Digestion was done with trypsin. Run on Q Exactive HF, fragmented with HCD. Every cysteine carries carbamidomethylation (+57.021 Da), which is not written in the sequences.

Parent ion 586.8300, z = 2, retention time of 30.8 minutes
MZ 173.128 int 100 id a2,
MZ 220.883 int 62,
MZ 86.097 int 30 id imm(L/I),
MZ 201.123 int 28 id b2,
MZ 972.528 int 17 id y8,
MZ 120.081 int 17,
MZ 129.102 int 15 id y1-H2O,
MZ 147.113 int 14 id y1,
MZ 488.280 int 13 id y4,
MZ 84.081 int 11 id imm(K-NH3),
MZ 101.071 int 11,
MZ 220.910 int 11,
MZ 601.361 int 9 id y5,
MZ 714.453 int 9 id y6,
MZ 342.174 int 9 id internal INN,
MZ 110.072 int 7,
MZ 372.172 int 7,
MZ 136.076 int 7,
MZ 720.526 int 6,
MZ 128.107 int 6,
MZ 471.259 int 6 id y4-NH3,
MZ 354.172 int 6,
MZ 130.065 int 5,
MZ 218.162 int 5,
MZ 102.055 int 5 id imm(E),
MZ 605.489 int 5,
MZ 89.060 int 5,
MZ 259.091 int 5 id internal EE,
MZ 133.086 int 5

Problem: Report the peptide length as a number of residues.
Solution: Length: 10 residues.

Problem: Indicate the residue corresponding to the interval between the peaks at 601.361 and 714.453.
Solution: The observed gap, 113.092, agrees with the residue mass of leucine or isoleucine (L/I), 113.084.

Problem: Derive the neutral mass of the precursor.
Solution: With 1.00728 as the proton mass, (m/z − 1.00728) × 2 = 1171.645 Da.

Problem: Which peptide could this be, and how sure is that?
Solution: TVEELINNLK
Match confidence: 99%

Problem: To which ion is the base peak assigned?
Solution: m/z 173.128, ion a2, the first 2 residues (TV), charge 1+, minus CO.

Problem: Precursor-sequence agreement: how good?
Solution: m/z calculated: 586.8297. Resulting error: +0.5 ppm.

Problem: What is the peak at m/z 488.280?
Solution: Peak m/z 488.280 -> y4: the last 4 residues (NNLK), charge 1+.

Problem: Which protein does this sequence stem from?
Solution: 6-phosphogluconate dehydrogenase, decarboxylating (PF3D7_1454700, Q8IKT2), residues 56 to 65.